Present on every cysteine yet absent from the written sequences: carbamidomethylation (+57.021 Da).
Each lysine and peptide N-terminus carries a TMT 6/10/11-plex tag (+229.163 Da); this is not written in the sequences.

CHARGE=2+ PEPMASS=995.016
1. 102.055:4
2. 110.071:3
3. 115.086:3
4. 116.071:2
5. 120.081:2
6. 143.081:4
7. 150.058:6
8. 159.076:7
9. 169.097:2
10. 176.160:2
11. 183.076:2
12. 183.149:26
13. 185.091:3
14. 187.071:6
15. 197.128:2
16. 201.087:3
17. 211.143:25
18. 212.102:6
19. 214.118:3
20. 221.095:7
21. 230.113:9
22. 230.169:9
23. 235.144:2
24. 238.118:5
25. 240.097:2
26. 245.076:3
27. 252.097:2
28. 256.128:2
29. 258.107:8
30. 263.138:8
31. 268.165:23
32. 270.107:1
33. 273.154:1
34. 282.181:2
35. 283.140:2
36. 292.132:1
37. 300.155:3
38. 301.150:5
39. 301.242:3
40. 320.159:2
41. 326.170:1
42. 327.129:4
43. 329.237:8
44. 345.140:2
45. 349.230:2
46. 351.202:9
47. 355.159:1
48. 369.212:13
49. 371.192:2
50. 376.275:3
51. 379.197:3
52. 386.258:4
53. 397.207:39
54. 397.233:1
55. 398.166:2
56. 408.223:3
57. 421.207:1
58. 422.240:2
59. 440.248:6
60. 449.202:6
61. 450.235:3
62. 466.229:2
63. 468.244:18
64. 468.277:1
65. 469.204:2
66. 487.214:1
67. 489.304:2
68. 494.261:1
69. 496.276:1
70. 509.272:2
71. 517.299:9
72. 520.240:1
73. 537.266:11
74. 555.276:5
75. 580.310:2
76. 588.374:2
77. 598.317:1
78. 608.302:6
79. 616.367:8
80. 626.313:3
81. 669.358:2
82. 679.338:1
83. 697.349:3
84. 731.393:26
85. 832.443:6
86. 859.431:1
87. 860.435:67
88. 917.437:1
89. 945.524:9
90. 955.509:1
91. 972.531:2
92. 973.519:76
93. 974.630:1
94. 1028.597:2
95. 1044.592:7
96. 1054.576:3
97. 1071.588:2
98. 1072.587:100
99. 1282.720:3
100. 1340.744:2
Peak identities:
102.06 → imm E
115.09 → internal AA-CO
143.08 → internal AA
150.06 → y1
159.08 → internal AS
183.08 → internal EA-H2O
183.15 → internal PL-CO
187.07 → internal GE
197.13 → internal VP
201.09 → internal EA
211.14 → internal PL
212.10 → internal ASA-H2O
214.12 → internal AAA
221.10 → y2
230.11 → internal ASA
230.17 → whole tag
240.10 → internal GEA-H2O
245.08 → internal DE
258.11 → internal GEA
268.17 → internal PLG
292.13 → y3
300.16 → internal LGE
301.15 → internal ASAA
301.24 → a1
329.24 → b1
345.14 → internal GEAS
371.19 → internal LGEA
386.26 → b2
397.21 → internal PLGE
468.24 → internal PLGEA
489.30 → a3
517.30 → b3
555.28 → internal PLGEAS
588.37 → a4
616.37 → b4
731.39 → b5
832.44 → a6
860.44 → b6
917.44 → y10
945.52 → a7
955.51 → b7-H2O
973.52 → b7
1044.59 → a8
1054.58 → b8-H2O
1072.59 → b8
1282.72 → b10
Leading candidate: VGMVDEIVPLGEASAAAM
Estimated confidence: near certain, 99%
Modifications: only the fixed ones; Monoisotopic mass: 1988.0161 Da; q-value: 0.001; Protein: Uncharacterized protein (NEMVEDRAFT_v1g114899, A7SE54); Residues: 169-186; Protein's organism: Nematostella vectensis; Measured neutral mass: 1988.017 Da; Specificity: one end was not made by the enzyme

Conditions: The sample comes from Nematostella vectensis. Conditions of this sample: material: decellularized mesoglea (extracellular matrix). The protease used was trypsin. Mass spectrometer used: Q Exactive.